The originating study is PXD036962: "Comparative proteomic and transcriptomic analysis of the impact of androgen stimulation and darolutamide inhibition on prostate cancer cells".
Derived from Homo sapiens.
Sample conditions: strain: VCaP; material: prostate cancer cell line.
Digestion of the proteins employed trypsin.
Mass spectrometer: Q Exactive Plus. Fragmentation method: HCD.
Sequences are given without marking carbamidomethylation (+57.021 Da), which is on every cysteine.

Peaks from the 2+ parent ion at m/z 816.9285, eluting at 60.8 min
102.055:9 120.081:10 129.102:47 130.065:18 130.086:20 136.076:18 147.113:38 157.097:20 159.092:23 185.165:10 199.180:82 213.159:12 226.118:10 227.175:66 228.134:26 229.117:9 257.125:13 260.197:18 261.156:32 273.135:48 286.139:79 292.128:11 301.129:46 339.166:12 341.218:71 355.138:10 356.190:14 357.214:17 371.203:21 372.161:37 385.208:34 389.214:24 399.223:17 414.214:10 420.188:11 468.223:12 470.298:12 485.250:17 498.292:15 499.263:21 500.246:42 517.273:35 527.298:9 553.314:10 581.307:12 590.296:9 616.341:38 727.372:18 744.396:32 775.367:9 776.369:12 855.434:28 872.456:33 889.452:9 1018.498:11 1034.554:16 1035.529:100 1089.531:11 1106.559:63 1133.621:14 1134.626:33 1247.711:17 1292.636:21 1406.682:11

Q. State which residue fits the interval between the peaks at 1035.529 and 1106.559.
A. The gap is 71.030, which matches alanine (A), residue mass 71.037.

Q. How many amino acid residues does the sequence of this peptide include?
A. Its length is 13 residues.

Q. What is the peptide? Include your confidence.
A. LLNWAYQQVQQNK (99%)

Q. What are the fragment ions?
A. y1 147.113, y2 261.156, y3 389.214, y4 517.273, y5 616.341, y6 744.396, y7 872.456, y8 1035.529, y9 1106.559, y10 1292.636, y11 1406.682, b2 227.175, b3 341.218, b4 527.298, b7 889.452, y1-H2O 129.102, y1-NH3 130.086, y3-H2O 371.203, y4-H2O 499.263, y4-NH3 500.246, y6-NH3 727.372, y7-NH3 855.434, y8-NH3 1018.498, y9-NH3 1089.531, b5-NH3 581.307, a2 199.180, int LN 228.134, int QQ 257.125, int NW-CO 273.135, int YQ 292.128, int NW 301.129, int QQV 356.190, int LNW 414.214, int YQQ 420.188, int LNWA 485.250, immonium Y 136.076, immonium W 159.092

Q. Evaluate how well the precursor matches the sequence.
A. The expected m/z is 816.9283, making the error +0.3 ppm.

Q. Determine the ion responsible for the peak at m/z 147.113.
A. The m/z 147.113 peak is y1, meaning the last residue (K), charge 1+.

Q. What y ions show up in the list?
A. y1, y2, y3, y4, y5, y6, y7, y8, y9, y10 and y11.